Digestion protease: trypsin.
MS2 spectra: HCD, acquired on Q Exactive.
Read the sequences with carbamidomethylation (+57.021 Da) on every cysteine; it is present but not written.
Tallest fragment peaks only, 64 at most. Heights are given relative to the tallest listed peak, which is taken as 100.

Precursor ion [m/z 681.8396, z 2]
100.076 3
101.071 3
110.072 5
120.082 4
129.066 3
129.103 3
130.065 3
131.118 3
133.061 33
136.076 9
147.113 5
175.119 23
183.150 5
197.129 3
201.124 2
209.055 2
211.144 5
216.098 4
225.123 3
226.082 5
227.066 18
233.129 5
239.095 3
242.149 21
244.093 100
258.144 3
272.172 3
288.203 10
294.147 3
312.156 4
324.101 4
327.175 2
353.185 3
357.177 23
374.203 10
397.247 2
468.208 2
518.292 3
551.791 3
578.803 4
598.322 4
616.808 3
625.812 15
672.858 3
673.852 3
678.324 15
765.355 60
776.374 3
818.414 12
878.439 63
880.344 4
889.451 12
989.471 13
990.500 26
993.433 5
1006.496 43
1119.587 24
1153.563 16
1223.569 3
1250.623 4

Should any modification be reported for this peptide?
No, nothing to report.

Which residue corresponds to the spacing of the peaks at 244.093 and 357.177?
Observed 113.084, residue mass 113.084, matched to leucine or isoleucine (L/I).

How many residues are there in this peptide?
Length: 11 residues.

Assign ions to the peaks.
175.12 [y1], 288.20 [y2], 518.29 [y4], 678.32 [y5], 765.36 [y6], 878.44 [y7], 1006.50 [y8], 1119.59 [y9], 244.09 [b2], 357.18 [b3], 598.32 [b5], 989.47 [y8-NH3], 226.08 [b2-H2O], 227.07 [b2-NH3], 468.21 [b4-NH3], 216.10 [a2], 201.12 [int(LS)], 242.15 [int(QL)], 101.07 [imm Q]

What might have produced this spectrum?
DQLQLSCTELR
Confidence in the match: 0.99

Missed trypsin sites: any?
Zero.

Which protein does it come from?
Cytospin-B (Specc1, Q5SXY1), residues 592 to 602.

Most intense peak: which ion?
The ion observed at m/z 244.093 is b2. It represents the first 2 residues (DQ), charge 1+.

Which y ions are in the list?
y1, y2, y4, y5, y6, y7, y8 and y9.